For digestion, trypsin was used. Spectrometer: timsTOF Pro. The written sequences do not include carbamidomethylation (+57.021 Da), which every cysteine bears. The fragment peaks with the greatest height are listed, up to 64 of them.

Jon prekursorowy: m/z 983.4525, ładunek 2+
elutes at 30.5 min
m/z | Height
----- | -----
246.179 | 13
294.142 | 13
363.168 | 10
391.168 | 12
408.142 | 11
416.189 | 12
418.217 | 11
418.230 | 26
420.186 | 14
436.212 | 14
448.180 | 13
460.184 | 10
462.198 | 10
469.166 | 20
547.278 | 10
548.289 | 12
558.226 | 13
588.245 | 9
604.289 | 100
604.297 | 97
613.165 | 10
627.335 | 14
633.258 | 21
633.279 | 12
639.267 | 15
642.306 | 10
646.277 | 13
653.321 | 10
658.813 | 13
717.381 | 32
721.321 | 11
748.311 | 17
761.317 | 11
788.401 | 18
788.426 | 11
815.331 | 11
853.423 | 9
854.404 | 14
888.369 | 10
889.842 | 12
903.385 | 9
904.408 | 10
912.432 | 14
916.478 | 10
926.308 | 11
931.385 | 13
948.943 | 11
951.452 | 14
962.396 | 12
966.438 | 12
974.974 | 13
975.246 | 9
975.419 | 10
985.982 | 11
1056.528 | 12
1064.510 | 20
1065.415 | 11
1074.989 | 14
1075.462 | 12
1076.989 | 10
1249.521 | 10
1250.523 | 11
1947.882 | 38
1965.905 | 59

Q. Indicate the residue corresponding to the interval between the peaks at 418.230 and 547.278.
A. With a residue mass of 129.043, glutamate (E) matches the gap of 129.048.

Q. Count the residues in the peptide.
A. Length: 20 residues.

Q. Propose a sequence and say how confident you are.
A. DAGFANGQAAM[Oxidation]QAIGEGDVK, high, 99%

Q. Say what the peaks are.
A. [(246.179, "y2"), (363.168, "a4"), (391.168, "b4"), (418.230, "y4"), (462.198, "b5"), (547.278, "y5"), (558.226, "b6-H2O"), (604.297, "y6"), (633.258, "b7"), (658.813, "y13-NH3++"), (717.381, "y7"), (761.317, "b8"), (788.426, "y8"), (815.331, "b9-NH3"), (903.385, "b10"), (916.478, "y9"), (951.452, "parent-CH4SO++"), (1249.521, "b13"), (1250.523, "b13 13C"), (1965.905, "parent")]

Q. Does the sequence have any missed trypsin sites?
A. None.

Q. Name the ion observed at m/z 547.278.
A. The peak at m/z 547.278 comes from y5, that is, the last 5 residues (EGDVK), charge 1+.

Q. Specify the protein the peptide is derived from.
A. Glucokinase (CCNA_02549, A0A0H3CAT2), residues 194 to 213.

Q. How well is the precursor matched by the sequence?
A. m/z (calc) = 983.4522; error = +0.3 ppm.